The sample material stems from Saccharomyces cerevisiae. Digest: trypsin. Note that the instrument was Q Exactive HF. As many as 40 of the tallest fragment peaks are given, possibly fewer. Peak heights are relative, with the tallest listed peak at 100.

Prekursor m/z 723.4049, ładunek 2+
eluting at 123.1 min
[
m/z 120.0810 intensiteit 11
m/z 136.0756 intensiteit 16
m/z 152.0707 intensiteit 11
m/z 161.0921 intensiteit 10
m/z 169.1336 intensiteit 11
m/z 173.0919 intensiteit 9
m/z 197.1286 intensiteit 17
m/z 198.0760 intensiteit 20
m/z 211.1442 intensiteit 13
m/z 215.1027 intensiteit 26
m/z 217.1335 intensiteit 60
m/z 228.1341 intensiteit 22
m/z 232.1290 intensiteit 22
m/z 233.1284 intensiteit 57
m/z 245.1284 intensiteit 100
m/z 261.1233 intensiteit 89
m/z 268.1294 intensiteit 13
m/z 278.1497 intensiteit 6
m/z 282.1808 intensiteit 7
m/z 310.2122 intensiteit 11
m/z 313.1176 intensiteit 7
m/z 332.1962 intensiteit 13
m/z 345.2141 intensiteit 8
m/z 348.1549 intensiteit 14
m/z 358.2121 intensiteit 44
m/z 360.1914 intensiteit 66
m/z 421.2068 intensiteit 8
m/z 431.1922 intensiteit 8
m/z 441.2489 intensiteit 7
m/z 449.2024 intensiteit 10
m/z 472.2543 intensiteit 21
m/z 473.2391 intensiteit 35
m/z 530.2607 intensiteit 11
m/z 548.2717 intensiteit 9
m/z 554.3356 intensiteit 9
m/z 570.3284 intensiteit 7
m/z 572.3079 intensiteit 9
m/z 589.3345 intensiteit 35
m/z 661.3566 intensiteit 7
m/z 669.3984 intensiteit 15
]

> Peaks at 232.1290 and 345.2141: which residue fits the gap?
That is a gap of 113.0851, so it matches leucine or isoleucine (L/I) (residue mass 113.0841).

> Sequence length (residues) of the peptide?
The peptide is 13 residues long.

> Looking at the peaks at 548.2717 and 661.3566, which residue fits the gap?
Observed 113.0849, residue mass 113.0841, matched to leucine or isoleucine (L/I).

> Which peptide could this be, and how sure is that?
TSPYVLPVPFLNV (firm, 99%)

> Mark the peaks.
[(232.1290, "y2"), (345.2141, "y3"), (589.3345, "y5"), (449.2024, "b4"), (548.2717, "b5"), (661.3566, "b6"), (215.1027, "y2-NH3"), (572.3079, "y5-NH3"), (268.1294, "b3-H2O"), (431.1922, "b4-H2O"), (530.2607, "b5-H2O"), (161.0921, "a2"), (421.2068, "a4"), (310.2122, "int(VLP)"), (348.1549, "int(SPY)"), (358.2121, "int(PFL)"), (360.1914, "int(PYV)"), (441.2489, "int(PVPF)"), (472.2543, "int(PFLN)"), (554.3356, "int(PVPFL)"), (570.3284, "int(PYVLP)"), (669.3984, "int(PYVLPV)"), (120.0810, "imm F"), (136.0756, "imm Y")]

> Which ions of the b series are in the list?
b4, b5 and b6.